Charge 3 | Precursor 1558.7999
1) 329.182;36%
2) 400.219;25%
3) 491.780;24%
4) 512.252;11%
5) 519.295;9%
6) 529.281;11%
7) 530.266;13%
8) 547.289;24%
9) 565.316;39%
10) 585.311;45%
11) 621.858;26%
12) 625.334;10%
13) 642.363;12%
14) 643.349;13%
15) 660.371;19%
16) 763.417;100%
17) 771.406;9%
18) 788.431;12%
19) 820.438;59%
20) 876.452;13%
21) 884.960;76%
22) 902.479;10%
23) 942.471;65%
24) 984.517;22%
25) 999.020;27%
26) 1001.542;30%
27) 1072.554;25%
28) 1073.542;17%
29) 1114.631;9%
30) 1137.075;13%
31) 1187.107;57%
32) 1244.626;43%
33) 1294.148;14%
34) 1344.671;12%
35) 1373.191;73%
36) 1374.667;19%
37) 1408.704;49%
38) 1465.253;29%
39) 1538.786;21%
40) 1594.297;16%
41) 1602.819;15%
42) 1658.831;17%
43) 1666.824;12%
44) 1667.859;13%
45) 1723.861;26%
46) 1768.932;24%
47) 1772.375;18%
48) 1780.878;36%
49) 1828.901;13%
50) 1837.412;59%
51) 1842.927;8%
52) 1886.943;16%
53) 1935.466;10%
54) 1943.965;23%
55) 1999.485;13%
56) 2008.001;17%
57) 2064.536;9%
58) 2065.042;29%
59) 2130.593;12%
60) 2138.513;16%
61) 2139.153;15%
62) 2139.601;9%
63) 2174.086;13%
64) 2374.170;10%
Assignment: TNIAFLQNVLNNQQFLAGTVDTQFIDENPE[+57.0215]LFQLRPAQNR (0.75); else something unlisted (0.25)
Neutral mass: 4673.378 Da
Labelled peaks:
* 329.18 = b3
* 400.22 = b4
* 491.78 = y8(2+)
* 519.30 = a5
* 529.28 = b5-H2O
* 530.27 = b5-NH3
* 547.29 = b5
* 565.32 = y9(2+)
* 585.31 = y5
* 621.86 = y10(2+)
* 642.36 = b6-H2O
* 643.35 = b6-NH3
* 660.37 = b6
* 763.42 = y12(2+)
* 771.41 = b7-NH3
* 788.43 = b7
* 820.44 = y13(2+)
* 876.45 = y14-NH3(2+)
* 884.96 = y14(2+)
* 902.48 = b8
* 942.47 = y15(2+)
* 984.52 = b9-NH3
* 999.02 = y16(2+)
* 1001.54 = b9
* 1072.55 = y17(2+)
* 1114.63 = b10
* 1187.11 = y19(2+)
* 1244.63 = y20(2+)
* 1294.15 = y21(2+)
* 1344.67 = y22(2+)
* 1373.19 = y23(2+)
* 1408.70 = y24(2+)
* 1465.25 = y25(2+)
* 1538.79 = y26(2+)
* 1594.30 = y27-NH3(2+)
* 1602.82 = y27(2+)
* 1666.82 = y28(2+)
* 1723.86 = y29(2+)
* 1768.93 = y14
* 1772.38 = y30-NH3(2+)
* 1780.88 = y30(2+)
* 1828.90 = y31-NH3(2+)
* 1837.41 = y31(2+)
* 1886.94 = y32(2+)
* 1935.47 = y33-NH3(2+)
* 1943.97 = y33(2+)
* 1999.49 = y34-NH3(2+)
* 2008.00 = y34(2+)
* 2064.54 = y35(2+)
* 2065.04 = y35(2+) isotope

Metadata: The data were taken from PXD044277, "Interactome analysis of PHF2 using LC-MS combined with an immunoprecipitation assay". This one is from Homo sapiens. The proteins were cleaved with trypsin. Acquisition details: instrument Q Exactive, fragmentation HCD.